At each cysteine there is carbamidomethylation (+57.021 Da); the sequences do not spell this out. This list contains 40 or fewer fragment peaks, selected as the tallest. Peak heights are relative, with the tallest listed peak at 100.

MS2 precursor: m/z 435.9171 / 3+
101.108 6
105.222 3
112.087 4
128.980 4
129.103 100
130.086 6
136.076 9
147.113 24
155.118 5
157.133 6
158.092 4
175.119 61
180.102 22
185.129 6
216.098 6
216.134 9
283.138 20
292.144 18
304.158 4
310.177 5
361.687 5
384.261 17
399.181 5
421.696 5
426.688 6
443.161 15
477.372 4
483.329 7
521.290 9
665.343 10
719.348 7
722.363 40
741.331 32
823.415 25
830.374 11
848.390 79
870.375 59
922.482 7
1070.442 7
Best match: KAAIVTGGSSMKR
Certainty: very high
Molecular formula: C54H100N18O17S
Calculated monoisotopic mass: 1304.7235 Da
Error: +4.6 ppm
Matched intensity: 30%
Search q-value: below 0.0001
Peak labels: 175.119 y1 | 521.290 y4 | 665.343 y6 | 722.363 y7 | 361.687 y7(2+) | 823.415 y8 | 922.482 y9 | 384.261 b4 | 483.329 b5 | 158.092 y1-NH3 | 101.108 a1 | 216.098 internal TGG | 112.087 immonium R-NH3

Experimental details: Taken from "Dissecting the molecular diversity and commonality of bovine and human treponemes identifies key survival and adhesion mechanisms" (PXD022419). Sample conditions: material: cell pellet. The proteins underwent trypsin digestion. Instrument: Q Exactive.